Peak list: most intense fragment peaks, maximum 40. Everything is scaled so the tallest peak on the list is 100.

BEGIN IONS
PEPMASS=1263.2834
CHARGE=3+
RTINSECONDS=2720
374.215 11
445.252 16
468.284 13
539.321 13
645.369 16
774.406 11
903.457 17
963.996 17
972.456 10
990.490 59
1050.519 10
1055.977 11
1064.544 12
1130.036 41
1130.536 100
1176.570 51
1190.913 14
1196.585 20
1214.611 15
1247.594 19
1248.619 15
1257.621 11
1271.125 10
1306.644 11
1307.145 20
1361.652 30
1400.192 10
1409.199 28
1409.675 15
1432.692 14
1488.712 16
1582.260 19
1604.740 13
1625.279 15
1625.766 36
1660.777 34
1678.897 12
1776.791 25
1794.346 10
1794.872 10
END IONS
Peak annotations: [(374.215, "y3"), (445.252, "y4"), (468.284, "b5"), (539.321, "b6"), (645.369, "y6"), (774.406, "y7"), (903.457, "y8"), (972.456, "b9"), (990.490, "y9"), (1176.570, "y10"), (1196.585, "y34 3+"), (1247.594, "y11"), (1257.621, "prec-NH3 3+"), (1271.125, "b25 2+"), (1306.644, "b26 2+"), (1307.145, "b26 2+ 13C"), (1361.652, "y12"), (1400.192, "y27-NH3 2+"), (1432.692, "y13"), (1488.712, "y28 2+"), (1604.740, "y15"), (1625.279, "y30 2+"), (1660.777, "y31 2+"), (1678.897, "b16"), (1776.791, "y17"), (1794.346, "y34 2+")]
Best match: ISPAVASWC[Carbamidomethyl]GPKPITLGYLDGN[Deamidated]GANAWSQ[Deamidated]ESLAQAR
Posterior probability: 0.75
Neutral mass: 3786.828 Da

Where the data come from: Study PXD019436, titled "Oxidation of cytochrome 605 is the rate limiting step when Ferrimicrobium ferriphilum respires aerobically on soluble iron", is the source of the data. In terms of species, the sample is from Ferrimicrobium acidiphilum DSM 19497. Sample details: strain: DSM 19497; material: cells. Proteins were digested with trypsin. Mass spectrometer: Orbitrap Fusion. Fragmentation method: HCD.